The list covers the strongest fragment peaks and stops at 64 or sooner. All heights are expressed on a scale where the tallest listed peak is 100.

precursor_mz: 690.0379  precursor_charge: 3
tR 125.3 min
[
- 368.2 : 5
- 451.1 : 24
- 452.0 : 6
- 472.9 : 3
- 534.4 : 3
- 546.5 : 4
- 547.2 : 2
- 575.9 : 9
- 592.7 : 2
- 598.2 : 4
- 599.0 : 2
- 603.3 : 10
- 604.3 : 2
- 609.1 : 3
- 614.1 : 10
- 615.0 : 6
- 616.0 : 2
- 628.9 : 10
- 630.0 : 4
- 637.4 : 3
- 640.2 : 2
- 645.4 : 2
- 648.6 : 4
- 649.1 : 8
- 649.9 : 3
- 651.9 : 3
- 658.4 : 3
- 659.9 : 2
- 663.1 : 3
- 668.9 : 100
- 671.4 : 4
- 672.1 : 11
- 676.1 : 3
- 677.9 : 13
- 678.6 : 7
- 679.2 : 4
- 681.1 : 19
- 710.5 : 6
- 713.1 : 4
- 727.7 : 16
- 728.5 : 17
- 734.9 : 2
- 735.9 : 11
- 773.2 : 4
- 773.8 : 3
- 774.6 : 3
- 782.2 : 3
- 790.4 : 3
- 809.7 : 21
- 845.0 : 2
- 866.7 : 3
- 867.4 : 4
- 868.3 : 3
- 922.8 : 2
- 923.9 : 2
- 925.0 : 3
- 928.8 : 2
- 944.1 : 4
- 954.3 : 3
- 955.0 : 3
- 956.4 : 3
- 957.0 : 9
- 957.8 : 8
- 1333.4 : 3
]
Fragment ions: 451.1 y(1) | 809.7 b(11)^2 | 735.9 b(10)^2 | 603.3 y(7)-H2O^2 or b(8)^2 | 649.1 b(3) | 710.5 y(9)^2 | 452.0 y(1) M+1 | 598.2 y(2) | 649.9 b(3) M+1 | 1333.4 b(9)
Likeliest peptide: [TMTpro]-DNDPVVFLEHM[Oxidation]K[TMTpro] - 0.99
Calculated mass: 2067.0956 Da
Precursor mass error: -1.8 ppm
Measured neutral mass: 2067.092 Da
Order not shown by the fragments: D1-D3, P4-E9

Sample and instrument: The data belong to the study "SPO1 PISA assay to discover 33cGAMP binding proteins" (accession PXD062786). Taxonomy: Bacillus phage SPO1. Experimental condition: material: phage-infected cell lysate; extract: soluble protein after heat treatment (PISA); multiplexed conditions: buffer control, 3′3′-cGAMP 200 µM, 3′3′-cGG 200 µM; heat gradient 48–58 °C. The proteins had been digested by trypsin. Acquisition details: instrument Orbitrap Eclipse, fragmentation CID. Fragment tolerance: 0.5 m/z.